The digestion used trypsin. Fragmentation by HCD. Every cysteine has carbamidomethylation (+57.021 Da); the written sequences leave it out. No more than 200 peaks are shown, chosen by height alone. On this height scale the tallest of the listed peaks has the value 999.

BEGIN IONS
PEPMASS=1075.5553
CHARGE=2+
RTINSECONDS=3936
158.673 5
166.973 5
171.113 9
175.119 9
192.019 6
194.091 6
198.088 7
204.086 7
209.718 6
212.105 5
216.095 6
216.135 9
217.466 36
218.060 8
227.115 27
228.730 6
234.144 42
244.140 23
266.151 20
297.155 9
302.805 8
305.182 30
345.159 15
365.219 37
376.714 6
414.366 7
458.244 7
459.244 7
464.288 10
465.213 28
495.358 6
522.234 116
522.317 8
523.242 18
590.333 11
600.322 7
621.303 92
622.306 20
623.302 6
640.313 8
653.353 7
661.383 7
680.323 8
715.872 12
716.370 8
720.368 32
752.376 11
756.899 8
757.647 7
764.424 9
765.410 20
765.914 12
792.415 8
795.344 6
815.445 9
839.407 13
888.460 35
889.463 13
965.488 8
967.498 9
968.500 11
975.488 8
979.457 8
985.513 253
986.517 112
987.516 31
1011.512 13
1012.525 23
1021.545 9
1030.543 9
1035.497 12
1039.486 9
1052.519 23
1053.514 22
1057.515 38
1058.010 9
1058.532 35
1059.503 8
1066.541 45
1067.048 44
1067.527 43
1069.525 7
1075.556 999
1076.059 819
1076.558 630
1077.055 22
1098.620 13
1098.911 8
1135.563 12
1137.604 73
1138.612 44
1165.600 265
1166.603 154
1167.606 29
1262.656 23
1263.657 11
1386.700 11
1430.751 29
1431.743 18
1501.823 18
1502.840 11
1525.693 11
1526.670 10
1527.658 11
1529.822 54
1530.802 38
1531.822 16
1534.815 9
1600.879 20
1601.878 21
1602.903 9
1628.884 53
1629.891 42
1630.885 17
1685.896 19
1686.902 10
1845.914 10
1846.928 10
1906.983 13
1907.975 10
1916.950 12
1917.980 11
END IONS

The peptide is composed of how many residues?
Residues: 20.

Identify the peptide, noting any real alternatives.
SRPYLFSNSLPPAVVGCASK (near certain, 99%)

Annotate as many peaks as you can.
171.113 = internal AV, 216.135 = y2-H2O, 218.060 = internal GC, 227.115 = b2-NH3, 234.144 = y2, 244.140 = b2, 266.151 = internal PPA, 305.182 = y3, 365.219 = internal PPAV, 464.288 = internal PPAVV, 465.213 = y4, 522.234 = y5, 523.242 = y5 13C, 600.322 = b5-NH3, 621.303 = y6, 622.306 = y6 13C, 715.872 = b13++, 716.370 = b13++ 13C, 720.368 = y7, 756.899 = b14-NH3++, 765.410 = b14++, 765.914 = b14++ 13C, 888.460 = y9, 889.463 = y9 13C, 965.488 = b8, 967.498 = y10-H2O, 968.500 = y10-NH3, 985.513 = y10, 986.517 = y10 13C, 987.516 = y10 13C2, 1035.497 = b9-NH3, 1052.519 = b9, 1053.514 = b9 13C, 1066.541 = prec-H2O++, 1067.048 = prec-H2O++ 13C, 1075.556 = prec++, 1076.059 = prec++ 13C, 1076.558 = prec++ 13C2, 1077.055 = prec++ 13C3, 1137.604 = a10, 1138.612 = a10 13C, 1165.600 = b10, 1166.603 = b10 13C, 1167.606 = b10 13C2, 1262.656 = b11, 1263.657 = b11 13C, 1386.700 = y14, 1430.751 = b13, 1431.743 = b13 13C, 1501.823 = a14, 1529.822 = b14, 1600.879 = a15, 1601.878 = a15 13C, 1628.884 = b15, 1629.891 = b15 13C, 1630.885 = b15 13C2, 1685.896 = b16, 1686.902 = b16 13C, 1845.914 = b17, 1846.928 = b17 13C, 1906.983 = y18, 1907.975 = y18 13C, 1916.950 = b18

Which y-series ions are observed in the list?
y2, y3, y4, y5, y6, y7, y9, y10, y14 and y18.